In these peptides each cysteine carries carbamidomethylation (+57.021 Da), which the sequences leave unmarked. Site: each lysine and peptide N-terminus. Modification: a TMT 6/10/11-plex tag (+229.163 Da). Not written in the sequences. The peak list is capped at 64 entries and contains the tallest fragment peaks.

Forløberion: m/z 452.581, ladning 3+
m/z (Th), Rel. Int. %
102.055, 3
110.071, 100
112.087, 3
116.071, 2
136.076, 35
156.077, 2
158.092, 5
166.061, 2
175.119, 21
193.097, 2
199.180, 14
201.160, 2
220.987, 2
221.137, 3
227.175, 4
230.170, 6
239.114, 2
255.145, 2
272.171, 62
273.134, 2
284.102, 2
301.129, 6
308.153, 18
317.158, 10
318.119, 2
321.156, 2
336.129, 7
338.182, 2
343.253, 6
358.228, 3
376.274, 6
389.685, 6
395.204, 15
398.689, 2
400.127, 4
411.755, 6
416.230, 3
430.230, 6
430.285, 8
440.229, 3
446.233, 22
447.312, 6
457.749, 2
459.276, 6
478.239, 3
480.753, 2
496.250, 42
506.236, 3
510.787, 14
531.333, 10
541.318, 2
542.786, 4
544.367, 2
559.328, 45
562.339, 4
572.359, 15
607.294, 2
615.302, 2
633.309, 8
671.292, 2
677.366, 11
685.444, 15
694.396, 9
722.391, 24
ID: GATLIHM[Oxidation]DPR - 99%
Elemental formula: C55[13C]4H99N16[15N]O17S | Calculated monoisotopic mass: 1354.7230 Da | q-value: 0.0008 | Protein match: Formate dehydrogenase-N subunit alpha (fdnG, A0A6P1ZH23) | Location: 248-257 | Measured neutral mass: 1354.721 Da | Order not shown by the fragments: G1-A2, M7-D8
Peak annotations: 175.119 [y1], 272.171 [y2], 671.292 [y5], 358.228 [b2], 459.276 [b3], 572.359 [b4], 685.444 [b5], 411.755 [b6²⁺], 542.786 [b8²⁺], 158.092 [y1-NH3], 255.145 [y2-NH3], 607.294 [y5-CH4SO], 440.229 [y7-H2O²⁺], 544.367 [a4], 400.127 [internal-HM[Oxidation]D], 110.071 [H immonium], 112.087 [R-NH3 immonium], 230.170 [cleaved tag]
Further peaks fit a co-eluting peptide: LSEYHTGYR (3+, m/z 452.24): 338.182 [y2], 395.204 [y3], 430.285 [b2], 496.250 [y4], 559.328 [b3], 633.309 [y5], 722.391 [b4]

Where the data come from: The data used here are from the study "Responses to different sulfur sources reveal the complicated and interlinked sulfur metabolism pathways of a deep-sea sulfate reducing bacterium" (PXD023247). Sample species: Oceanidesulfovibrio marinus. Sample conditions: run type: fraction series; strain: CS1; material: cells. Protein cleavage by trypsin. Setup: Q Exactive Plus, HCD.